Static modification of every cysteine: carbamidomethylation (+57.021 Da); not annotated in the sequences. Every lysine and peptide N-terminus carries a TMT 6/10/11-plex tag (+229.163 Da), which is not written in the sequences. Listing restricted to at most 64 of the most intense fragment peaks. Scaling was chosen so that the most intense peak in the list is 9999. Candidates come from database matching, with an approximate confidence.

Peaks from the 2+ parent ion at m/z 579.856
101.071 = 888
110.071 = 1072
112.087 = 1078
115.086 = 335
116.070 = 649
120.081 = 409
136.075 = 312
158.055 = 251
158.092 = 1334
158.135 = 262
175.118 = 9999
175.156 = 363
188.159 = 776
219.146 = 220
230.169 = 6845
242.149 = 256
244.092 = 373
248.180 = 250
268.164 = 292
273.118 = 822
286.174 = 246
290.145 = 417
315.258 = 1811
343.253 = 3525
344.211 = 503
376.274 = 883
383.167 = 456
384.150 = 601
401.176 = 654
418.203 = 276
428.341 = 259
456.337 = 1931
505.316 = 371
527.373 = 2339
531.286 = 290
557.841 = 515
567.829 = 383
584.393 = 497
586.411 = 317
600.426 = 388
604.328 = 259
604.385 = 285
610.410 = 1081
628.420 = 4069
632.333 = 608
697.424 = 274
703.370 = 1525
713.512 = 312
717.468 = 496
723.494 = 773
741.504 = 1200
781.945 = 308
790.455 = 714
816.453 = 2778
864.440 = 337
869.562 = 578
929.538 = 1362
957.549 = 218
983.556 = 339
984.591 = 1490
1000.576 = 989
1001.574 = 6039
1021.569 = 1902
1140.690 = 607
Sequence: LLATIQDR
Confidence: fairly high
Not ruled out: LIATLQDR (very low)
The I/L forms fit the peaks equally well.
Chemical formula: C48[13C]4H92N13[15N]O15
Theoretical neutral mass: 1157.6971 Da
Order taken from the database: none
Fragment matches (top candidate):
* 101.071 = imm Q
* 112.087 = imm R-NH3
* 158.092 = y1-NH3
* 175.118 = y1
* 230.169 = whole tag
* 242.149 = internal IQ
* 244.092 = internal QD
* 268.164 = internal LAT-H2O
* 273.118 = y2-NH3
* 286.174 = internal LAT
* 290.145 = y2
* 315.258 = a1
* 343.253 = b1
* 401.176 = y3-NH3
* 418.203 = y3
* 428.341 = a2
* 456.337 = b2
* 527.373 = b3
* 531.286 = y4
* 600.426 = a4
* 610.410 = b4-H2O
* 628.420 = b4
* 632.333 = y5
* 703.370 = y6
* 713.512 = a5
* 723.494 = b5-H2O
* 741.504 = b5
* 816.453 = y7
* 869.562 = b6
* 984.591 = b7

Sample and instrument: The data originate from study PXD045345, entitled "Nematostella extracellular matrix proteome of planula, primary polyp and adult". The sample originates from Nematostella vectensis. Conditions of this sample: material: decellularized mesoglea (extracellular matrix). Protein digestion was performed with trypsin. Data acquired on Q Exactive.